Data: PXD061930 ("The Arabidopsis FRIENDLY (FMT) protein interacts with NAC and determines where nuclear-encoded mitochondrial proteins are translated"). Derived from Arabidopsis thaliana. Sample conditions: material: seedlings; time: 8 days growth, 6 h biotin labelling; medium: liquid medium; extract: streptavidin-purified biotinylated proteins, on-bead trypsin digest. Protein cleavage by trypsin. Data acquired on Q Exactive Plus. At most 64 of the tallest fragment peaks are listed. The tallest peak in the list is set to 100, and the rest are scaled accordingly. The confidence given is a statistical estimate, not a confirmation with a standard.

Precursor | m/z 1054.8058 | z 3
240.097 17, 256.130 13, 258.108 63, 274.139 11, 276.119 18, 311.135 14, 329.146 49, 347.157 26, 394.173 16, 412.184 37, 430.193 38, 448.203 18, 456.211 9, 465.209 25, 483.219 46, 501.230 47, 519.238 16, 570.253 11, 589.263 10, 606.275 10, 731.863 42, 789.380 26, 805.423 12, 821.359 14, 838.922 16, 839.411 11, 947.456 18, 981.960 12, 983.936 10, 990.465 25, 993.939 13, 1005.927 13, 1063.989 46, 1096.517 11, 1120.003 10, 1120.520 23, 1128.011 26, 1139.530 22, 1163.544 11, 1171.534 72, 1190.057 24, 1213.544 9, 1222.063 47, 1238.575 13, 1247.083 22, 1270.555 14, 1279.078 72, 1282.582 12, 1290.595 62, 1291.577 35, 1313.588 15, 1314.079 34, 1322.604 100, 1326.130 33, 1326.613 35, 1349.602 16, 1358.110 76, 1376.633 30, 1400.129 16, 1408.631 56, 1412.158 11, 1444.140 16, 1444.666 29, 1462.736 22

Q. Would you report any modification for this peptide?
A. Modified: yes (oxidation on M12).

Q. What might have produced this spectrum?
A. SSTATASNTSQM[Oxidation]SSEVDSVRGEESSLQNTR
Est. probability: 0.99

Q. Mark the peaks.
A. 256.13 = int. TAT-H2O, 258.11 = b3-H2O, 274.14 = int. TAT, 276.12 = b3, 329.15 = b4-H2O, 347.16 = b4, 430.19 = b5-H2O, 448.20 = b5, 501.23 = b6-H2O, 519.24 = b6, 606.28 = b7, 731.86 = y13^2, 789.38 = y14^2, 805.42 = y7, 821.36 = b9, 838.92 = y15^2, 981.96 = y18-NH3^2, 990.47 = y18^2, 1063.99 = y19^2, 1120.52 = y10, 1128.01 = y20^2, 1139.53 = y21-CH4SO^2, 1171.53 = y21^2, 1190.06 = y22-CH4SO^2, 1213.54 = y22-NH3^2, 1222.06 = y22^2, 1247.08 = y23-CH4SO^2, 1270.56 = y23-NH3^2, 1279.08 = y23^2, 1290.60 = y24-CH4SO^2, 1313.59 = y24-H2O^2, 1314.08 = b26-H2O^2, 1322.60 = y24^2, 1349.60 = y25-NH3^2, 1358.11 = y25^2, 1376.63 = y26-CH4SO^2, 1400.13 = y26-NH3^2, 1408.63 = y26^2, 1444.14 = b28^2, 1462.74 = y13

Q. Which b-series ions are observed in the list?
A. b3, b4, b5, b6, b7, b9 and b28.